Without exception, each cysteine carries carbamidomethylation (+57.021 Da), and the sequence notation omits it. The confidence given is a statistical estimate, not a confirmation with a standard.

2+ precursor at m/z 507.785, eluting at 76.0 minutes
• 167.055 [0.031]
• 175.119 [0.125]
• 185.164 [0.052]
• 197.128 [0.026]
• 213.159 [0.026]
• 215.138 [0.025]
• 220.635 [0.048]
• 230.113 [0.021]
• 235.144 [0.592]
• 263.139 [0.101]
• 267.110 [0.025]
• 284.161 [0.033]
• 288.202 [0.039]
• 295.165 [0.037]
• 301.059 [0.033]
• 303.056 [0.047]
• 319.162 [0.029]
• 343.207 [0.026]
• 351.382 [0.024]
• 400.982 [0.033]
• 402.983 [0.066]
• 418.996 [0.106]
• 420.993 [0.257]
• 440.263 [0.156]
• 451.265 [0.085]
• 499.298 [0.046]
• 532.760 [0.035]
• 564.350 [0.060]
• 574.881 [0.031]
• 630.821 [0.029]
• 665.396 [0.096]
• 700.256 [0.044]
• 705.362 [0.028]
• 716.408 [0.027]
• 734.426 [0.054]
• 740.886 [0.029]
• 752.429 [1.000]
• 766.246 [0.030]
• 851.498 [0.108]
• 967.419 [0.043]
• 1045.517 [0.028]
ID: YVSTLYLR
Match probability: 0.99
PTMs: none
Elemental formula: C48H75N11O13
Backbone bonds with an ion: 7 of 7
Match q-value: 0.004
Source protein: Uncharacterized protein (aq_199, O66578)
Residues: 20-27
Precursor neutral mass: 1013.555 Da
Termini: one end was not made by the enzyme
Order not fixed by the main ion series: none
Fragment ions:
* 175.119 = y1
* 197.128 = int. TL-H2O
* 215.138 = int. TL
* 235.144 = a2
* 263.139 = b2
* 288.202 = y2
* 451.265 = y3
* 564.350 = y4
* 665.396 = y5
* 734.426 = y6-H2O
* 752.429 = y6
* 851.498 = y7

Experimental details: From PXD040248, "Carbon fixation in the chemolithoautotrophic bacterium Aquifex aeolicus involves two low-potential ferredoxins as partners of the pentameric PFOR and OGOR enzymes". Species of origin: Aquifex aeolicus. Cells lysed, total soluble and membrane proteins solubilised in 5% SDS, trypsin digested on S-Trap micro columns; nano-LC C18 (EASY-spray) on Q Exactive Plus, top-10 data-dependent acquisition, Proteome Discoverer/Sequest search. The sample: strain: VF5; material: cells; medium: SME mineral medium with H2/CO2 and thiosulfate; time: late exponential phase; extract: soluble fraction. Digestion of the proteins employed trypsin. Frag. method: HCD.